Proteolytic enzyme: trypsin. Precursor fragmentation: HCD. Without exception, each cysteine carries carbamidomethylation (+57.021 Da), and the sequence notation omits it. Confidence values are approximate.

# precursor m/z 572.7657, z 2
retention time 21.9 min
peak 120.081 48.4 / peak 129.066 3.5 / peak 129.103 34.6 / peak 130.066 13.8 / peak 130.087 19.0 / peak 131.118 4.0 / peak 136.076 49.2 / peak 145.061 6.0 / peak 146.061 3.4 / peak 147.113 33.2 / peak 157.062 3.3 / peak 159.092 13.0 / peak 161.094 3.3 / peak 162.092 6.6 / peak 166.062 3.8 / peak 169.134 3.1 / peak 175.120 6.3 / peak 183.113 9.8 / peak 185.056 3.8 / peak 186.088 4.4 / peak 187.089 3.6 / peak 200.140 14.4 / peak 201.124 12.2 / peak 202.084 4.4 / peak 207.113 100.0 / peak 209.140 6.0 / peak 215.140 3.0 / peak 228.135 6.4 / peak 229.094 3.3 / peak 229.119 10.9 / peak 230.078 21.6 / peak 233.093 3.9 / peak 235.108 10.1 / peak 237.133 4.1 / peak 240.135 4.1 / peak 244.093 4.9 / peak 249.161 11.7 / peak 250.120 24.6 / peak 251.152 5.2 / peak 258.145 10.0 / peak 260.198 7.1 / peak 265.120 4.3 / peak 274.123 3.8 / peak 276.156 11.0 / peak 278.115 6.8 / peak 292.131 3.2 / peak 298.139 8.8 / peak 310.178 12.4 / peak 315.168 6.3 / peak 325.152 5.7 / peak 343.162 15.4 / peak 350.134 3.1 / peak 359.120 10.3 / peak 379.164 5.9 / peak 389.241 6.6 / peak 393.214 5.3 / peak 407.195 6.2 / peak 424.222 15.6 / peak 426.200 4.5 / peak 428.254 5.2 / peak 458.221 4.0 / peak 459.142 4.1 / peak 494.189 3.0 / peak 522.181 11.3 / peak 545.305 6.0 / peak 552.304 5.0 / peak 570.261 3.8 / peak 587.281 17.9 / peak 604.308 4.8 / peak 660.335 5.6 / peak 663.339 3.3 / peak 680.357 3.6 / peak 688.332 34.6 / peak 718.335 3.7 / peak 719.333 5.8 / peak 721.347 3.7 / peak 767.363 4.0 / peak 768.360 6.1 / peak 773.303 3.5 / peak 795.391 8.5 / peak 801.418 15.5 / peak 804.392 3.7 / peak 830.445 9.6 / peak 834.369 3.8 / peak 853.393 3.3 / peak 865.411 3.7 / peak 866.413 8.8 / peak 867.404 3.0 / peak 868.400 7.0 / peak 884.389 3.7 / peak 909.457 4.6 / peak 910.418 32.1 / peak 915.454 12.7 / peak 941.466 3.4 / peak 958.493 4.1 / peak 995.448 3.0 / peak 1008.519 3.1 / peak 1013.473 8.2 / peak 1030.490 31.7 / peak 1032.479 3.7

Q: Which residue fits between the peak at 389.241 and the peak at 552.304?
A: gap=163.063; residue=tyrosine (Y); residue mass=163.063

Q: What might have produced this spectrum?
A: SFDDQYIEK
Chance of being right: 0.99

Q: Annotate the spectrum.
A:
147.113 → y1
276.156 → y2
389.241 → y3
552.304 → y4
680.357 → y5
795.391 → y6
910.418 → y7
235.108 → b2
350.134 → b3
129.103 → y1-H2O
130.087 → y1-NH3
258.145 → y2-H2O
663.339 → y5-NH3
207.113 → a2
359.120 → int DDQ
522.181 → int DDQY
120.081 → F immonium
136.076 → Y immonium

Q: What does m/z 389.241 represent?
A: m/z 389.241 = y3; the last 3 residues (IEK), charge 1+.

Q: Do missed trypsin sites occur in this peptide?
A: None.

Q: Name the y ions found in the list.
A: y1, y2, y3, y4, y5, y6 and y7.